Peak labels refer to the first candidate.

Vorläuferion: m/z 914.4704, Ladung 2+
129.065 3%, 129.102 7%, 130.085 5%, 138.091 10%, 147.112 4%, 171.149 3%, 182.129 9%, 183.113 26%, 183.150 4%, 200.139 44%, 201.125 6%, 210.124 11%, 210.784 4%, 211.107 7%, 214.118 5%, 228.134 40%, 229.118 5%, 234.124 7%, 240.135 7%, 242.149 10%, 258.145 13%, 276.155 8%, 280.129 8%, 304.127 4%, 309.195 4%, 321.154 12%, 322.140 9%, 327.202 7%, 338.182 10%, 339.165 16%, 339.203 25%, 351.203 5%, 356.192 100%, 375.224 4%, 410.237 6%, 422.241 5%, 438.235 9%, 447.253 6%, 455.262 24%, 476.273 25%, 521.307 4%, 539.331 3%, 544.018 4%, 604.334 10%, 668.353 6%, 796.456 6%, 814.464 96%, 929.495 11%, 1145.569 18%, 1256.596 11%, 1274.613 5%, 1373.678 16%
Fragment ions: 129.102 y1-H2O | 130.085 y1-NH3 | 147.112 y1 | 183.113 int TV-H2O | 200.139 a2 | 201.125 int TV | 210.124 b2-H2O | 211.107 b2-NH3 | 228.134 b2 | 229.118 int VE | 242.149 int LQ | 258.145 y2-H2O | 276.155 y2 | 327.202 int QVV | 338.182 b3-H2O | 339.165 b3-NH3 | 339.203 int PLQ | 356.192 b3 | 375.224 y3 | 438.235 b4-NH3 | 455.262 b4 | 476.273 y4 | 604.334 y5 | 796.456 y7-H2O | 814.464 y7 | 929.495 y8 | 1145.569 y10 | 1256.596 y11-H2O | 1274.613 y11 | 1373.678 y12
Potential peptides:
1) NLQVVESEDPLQTVEK - almost certain, 99%
PTMs: none
Elemental formula: C78H130N20O30
Precursor mass error: +0.0 ppm
Intensity explained: 82%
Bonds covered: 12 of 15
Species: Priestia megaterium
Measured neutral mass: 1826.926 Da

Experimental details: Organism(s): Priestia megaterium NBRC 15308 = ATCC 14581. Sample conditions: strain: NBRC 15308 (ATCC 14581). Protease: trypsin. These spectra were measured on Q Exactive.